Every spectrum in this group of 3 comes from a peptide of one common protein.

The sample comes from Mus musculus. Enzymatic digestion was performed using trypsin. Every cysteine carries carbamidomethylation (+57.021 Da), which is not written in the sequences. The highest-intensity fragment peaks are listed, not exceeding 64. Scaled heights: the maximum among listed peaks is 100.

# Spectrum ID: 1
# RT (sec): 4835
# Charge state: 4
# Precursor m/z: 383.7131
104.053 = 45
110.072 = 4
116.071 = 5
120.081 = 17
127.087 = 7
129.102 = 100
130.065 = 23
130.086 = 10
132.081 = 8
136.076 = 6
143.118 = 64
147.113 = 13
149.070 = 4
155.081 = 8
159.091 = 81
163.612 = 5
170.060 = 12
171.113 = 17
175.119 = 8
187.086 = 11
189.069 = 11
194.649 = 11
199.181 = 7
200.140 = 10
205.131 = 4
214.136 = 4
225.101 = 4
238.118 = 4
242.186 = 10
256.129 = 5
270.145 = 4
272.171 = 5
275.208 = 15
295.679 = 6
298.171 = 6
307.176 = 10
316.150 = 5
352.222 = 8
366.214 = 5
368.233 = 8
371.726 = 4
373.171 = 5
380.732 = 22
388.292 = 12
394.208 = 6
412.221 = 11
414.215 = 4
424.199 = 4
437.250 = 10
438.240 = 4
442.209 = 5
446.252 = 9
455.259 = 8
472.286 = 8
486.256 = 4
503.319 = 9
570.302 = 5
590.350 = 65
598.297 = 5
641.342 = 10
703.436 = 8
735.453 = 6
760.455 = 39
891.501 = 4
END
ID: AKGPTWMGLSDLKK (99%)
Marked peaks:
129.102,y1-H2O+
159.091,W immonium
590.350,y5+
143.118,int(GL-CO)
104.053,M immonium
760.455,y7+
380.732,y7++
120.081,b3-H2O++
171.113,int(GL)
275.208,y2+
147.113,y1+
388.292,y3+
194.649,y3++
189.069,int(MG)
641.342,b6+
242.186,int(LK)
200.140,b2+
130.086,y1-NH3+
437.250,b5-H2O+
446.252,y8++
503.319,y4+
455.259,b5+
352.222,y6++
703.436,y6+
155.081,int(GP)
127.087,int(GP-CO)
295.679,y5++
316.150,int(LSD)
373.171,int(GLSD)
256.129,int(GPT)
442.209,int(GPTW)
238.118,int(GPT-H2O)
891.501,y8+
371.726,y7-H2O++

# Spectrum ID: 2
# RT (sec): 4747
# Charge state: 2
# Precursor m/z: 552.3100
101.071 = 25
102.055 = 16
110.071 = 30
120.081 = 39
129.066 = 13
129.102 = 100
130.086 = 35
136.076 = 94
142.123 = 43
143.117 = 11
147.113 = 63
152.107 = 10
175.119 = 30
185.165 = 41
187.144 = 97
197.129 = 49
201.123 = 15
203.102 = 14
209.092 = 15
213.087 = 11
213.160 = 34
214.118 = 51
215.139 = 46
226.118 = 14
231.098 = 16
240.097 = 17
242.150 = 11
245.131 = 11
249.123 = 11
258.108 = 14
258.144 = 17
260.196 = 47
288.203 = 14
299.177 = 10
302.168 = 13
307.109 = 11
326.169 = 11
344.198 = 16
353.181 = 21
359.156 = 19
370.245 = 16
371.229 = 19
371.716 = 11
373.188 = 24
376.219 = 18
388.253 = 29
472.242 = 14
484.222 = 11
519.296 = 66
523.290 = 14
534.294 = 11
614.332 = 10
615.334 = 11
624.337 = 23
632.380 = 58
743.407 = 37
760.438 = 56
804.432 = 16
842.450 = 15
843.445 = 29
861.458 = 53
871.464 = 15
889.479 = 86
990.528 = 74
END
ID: ITEQLMQLK (99%)
Marked peaks:
129.102,y1-H2O+
187.144,a2+
889.479,y7+
990.528,y8+
519.296,y4+
147.113,y1+
632.380,y5+
760.438,y6+
197.129,b2-H2O+
260.196,y2+
215.139,b2+
743.407,y6-NH3+
130.086,y1-NH3+
388.253,y3+
101.071,Q immonium
373.188,int(QLM)
371.229,y3-NH3+
359.156,int(TEQ)
240.097,int(EQ-H2O)
102.055,E immonium
370.245,y3-H2O+
231.098,int(TE)
871.464,y7-H2O+
258.108,int(EQ)
203.102,int(TE-CO)
472.242,b4+
213.087,int(TE-H2O)
326.169,b3-H2O+
245.131,int(LM)
242.150,int(QL)

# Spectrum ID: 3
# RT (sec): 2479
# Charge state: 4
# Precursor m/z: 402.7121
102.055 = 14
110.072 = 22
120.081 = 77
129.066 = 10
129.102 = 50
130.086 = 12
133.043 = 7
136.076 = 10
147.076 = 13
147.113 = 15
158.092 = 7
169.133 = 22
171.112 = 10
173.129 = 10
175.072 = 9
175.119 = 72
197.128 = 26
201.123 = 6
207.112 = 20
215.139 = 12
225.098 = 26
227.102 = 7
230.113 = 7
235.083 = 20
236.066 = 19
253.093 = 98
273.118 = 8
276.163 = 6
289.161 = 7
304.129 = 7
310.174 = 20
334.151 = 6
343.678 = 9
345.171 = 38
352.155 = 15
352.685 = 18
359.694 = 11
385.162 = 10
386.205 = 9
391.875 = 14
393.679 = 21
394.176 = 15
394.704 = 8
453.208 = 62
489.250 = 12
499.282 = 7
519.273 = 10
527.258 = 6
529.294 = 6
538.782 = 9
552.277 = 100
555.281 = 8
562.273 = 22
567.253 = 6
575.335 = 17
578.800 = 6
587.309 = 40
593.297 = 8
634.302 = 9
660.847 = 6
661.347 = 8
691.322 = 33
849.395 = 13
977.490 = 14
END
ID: ISSFPVKDDSKQEK (99%)
Marked peaks:
120.081,F immonium
129.102,y1-H2O+
587.309,y10++
310.174,y5++
352.685,y12++++
147.113,y1+
102.055,E immonium
391.875,y10+++
977.490,y8+
849.395,y7+
130.086,y1-NH3+
489.250,y8++
173.129,a2+
538.782,y9++
386.205,y3-H2O+
661.347,y11++ iso1
578.800,y10-NH3++
660.847,y11++
201.123,b2+

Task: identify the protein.
CD209 antigen-like protein B (Cd209b, Q8CJ91).

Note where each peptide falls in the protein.
ITEQLMQLK (119-127), ISSFPVKDDSKQEK (163-176), AKGPTWMGLSDLKK (248-261).

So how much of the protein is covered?
Sequence coverage: 37/325 residues, 11%.